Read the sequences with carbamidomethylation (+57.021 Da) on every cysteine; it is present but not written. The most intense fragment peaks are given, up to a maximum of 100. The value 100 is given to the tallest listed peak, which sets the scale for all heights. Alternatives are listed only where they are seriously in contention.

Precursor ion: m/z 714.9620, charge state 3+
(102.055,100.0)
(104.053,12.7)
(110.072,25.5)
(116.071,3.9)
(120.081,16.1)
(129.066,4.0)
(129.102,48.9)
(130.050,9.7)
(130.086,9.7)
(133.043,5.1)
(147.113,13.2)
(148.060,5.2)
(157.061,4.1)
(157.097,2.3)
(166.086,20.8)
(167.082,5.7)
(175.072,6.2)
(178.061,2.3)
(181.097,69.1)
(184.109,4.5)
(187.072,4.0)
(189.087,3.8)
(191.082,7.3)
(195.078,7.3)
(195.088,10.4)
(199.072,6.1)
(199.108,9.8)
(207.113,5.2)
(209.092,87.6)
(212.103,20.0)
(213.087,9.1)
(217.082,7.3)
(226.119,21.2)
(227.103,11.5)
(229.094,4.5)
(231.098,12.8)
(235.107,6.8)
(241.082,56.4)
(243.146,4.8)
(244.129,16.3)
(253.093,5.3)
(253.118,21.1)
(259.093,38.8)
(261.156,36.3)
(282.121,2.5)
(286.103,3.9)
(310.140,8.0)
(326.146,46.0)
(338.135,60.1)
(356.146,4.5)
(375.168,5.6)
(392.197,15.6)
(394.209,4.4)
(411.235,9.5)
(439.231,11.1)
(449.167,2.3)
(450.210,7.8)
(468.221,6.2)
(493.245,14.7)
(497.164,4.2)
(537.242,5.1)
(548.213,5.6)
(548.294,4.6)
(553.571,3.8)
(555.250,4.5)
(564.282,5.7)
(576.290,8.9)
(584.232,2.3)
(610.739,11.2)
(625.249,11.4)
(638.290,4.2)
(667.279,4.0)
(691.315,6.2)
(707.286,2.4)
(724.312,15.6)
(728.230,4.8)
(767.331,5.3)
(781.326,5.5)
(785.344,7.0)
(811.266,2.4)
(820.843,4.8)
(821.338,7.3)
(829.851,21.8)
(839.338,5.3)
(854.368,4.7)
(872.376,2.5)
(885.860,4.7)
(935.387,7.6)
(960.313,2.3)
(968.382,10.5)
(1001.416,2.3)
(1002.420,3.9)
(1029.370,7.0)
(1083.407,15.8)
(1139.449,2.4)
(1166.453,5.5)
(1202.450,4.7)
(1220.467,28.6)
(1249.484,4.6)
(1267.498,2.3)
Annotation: y1 147.11 | y2 261.16 | y3 392.20 | y4 493.25 | y5 564.28 | y6 724.31 | y7 839.34 | y8 968.38 | y9 1083.41 | y10 1220.47 | y10++ 610.74 | y11++ 667.28 | y13++ 781.33 | y14++ 829.85 | b2 227.10 | b3 356.15 | y1-H2O 129.10 | y1-NH3 130.09 | y2-H2O 243.15 | y2-NH3 244.13 | y3-NH3 375.17 | y6-NH3 707.29 | y10-H2O 1202.45 | y14-H2O++ 820.84 | y15-NH3++ 885.86 | b2-H2O 209.09 | b3-H2O 338.14 | a1 102.06 | a2 199.11 | int. PN-CO 184.11 | int. PN 212.10 | int. NN 229.09 | int. EE-CO 231.10 | int. EE-H2O 241.08 | int. HD 253.09 | int. EE 259.09 | int. PNN 326.15 | int. PNNI 439.23 | int. HDED 497.16 | int. PNNIH 576.29 | int. PNNIHD 691.32 | imm M 104.05 | imm H 110.07 | imm C(cam) 133.04 | y14-H2O++ M+1 821.34
Best candidate: EPEEPNNIHDEDCATMNK 99%
Mods: only the fixed ones
Precursor mass error: +0.5 ppm
Backbone bonds with an ion: 15 of 17
Stretches of unproven order: E1-P2

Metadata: The sample originates from Homo sapiens. The study asks why the celiac disease associated HLA-DQ variants DQ2.5, DQ2.2 and DQ7.5 carry different disease risks by comparing the self-peptides they present. HLA-DQ molecules were affinity purified from nine EBV-transformed B-lymphoblastoid cell lines, three per DQ type, and the bound peptides were eluted. Each cell line had two biological experiments, each run in triplicate by LC-MS/MS, for label-free relative quantification and binding motif analysis. Conditions of this sample: strain: EBV-transformed B-lymphoblastoid cell line; material: cells; medium: RPMI with 10% fetal calf serum; extract: HLA-DQ bound peptides, anti-DQ affinity purification and acid elution; method: nano-LC C18, Q Exactive data-dependent acquisition, positive mode. Fragmentation by HCD.